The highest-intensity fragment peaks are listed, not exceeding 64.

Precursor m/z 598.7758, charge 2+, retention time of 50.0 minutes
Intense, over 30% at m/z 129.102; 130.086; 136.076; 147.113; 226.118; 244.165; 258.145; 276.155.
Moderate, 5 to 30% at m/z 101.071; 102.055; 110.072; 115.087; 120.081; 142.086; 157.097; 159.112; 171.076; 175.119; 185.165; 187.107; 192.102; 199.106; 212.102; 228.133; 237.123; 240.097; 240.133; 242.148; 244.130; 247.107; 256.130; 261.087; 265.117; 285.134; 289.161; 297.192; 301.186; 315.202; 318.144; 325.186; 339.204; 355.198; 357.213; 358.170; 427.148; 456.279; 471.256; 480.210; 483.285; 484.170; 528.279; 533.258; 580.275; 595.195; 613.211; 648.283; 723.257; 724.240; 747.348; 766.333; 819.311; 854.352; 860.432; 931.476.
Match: VGSVLQEGC[Trioxidation]EK
Probability: 90%
Mods: trioxidation on C9
Elemental formula: C47H81N13O21S
Theoretical neutral mass: 1195.5391 Da
Share of listed intensity explained: 48%
Organism: Mus musculus
Measured neutral mass: 1195.537 Da
Order not shown by the fragments: V1-G2
What each peak is: y1 (147.11); a2 (129.10); y1-NH3 (130.09); y2 (276.16); b3-H2O (226.12); y2-H2O (258.15); b3 (244.13); b2 (157.10); y3 (427.15); b4-H2O (325.19); y4 (484.17); internal GSVL (357.21); y7 (854.35); imm. Q (101.07); y5-H2O (595.20); internal LQ (242.15); internal SV-CO (159.11); imm. E (102.06); y6-NH3 (724.24); y6-H2O (723.26); y5 (613.21); internal SV (187.11); b5 (456.28)

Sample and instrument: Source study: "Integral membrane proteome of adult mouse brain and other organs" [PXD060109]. The sample originates from Mus musculus. Experimental condition: genotype: wild type; material: heart; extract: integral membrane fraction (carbonate-extracted); time: adult. Proteins were subjected to digestion with trypsin.